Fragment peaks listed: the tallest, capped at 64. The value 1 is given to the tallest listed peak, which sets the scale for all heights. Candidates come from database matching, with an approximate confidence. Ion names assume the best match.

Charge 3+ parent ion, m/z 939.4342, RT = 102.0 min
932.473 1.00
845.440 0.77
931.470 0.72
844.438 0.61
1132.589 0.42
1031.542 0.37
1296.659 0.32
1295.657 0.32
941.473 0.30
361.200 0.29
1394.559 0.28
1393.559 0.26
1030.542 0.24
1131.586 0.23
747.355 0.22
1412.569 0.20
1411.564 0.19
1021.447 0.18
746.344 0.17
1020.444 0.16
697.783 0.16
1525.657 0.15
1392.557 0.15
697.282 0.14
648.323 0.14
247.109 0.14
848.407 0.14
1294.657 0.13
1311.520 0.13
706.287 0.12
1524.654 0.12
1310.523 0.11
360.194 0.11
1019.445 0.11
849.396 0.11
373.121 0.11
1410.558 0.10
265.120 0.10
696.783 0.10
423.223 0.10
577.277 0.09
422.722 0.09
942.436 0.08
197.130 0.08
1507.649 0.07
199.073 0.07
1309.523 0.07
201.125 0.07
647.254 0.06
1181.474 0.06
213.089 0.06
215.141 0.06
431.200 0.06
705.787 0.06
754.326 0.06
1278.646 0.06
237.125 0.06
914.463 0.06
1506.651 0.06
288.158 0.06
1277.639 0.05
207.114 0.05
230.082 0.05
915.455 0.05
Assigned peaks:
361.200  y2
577.277  y4
648.323  y5
844.438  y7
422.722  y7++
931.470  y8
1030.542  y9
1131.586  y10
1294.657  y11
431.200  b3
746.344  b6
1019.445  b9
1277.639  y11-NH3
288.158  int. TVS
1278.646  y11-NH3 isotope
Peptide candidates:
  [Acetyl]-KMETDVTGDC[Carbamidomethyl]ETLYTVSPVASEWR | outside chance, 25%
  K[Acetyl]METDVTGDC[Carbamidomethyl]ETLYTVSPVASEWR | outside chance, 15%
Same sequence; the site is what is uncertain.
Precursor neutral mass: 2815.281 Da

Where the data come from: The sample under study is from Bombyx mori. The sample: material: whole animal; time: egg, freshly laid (white); stage: egg. The sample was digested using trypsin. Fragmentation: HCD; instrument: Orbitrap Exploris 480.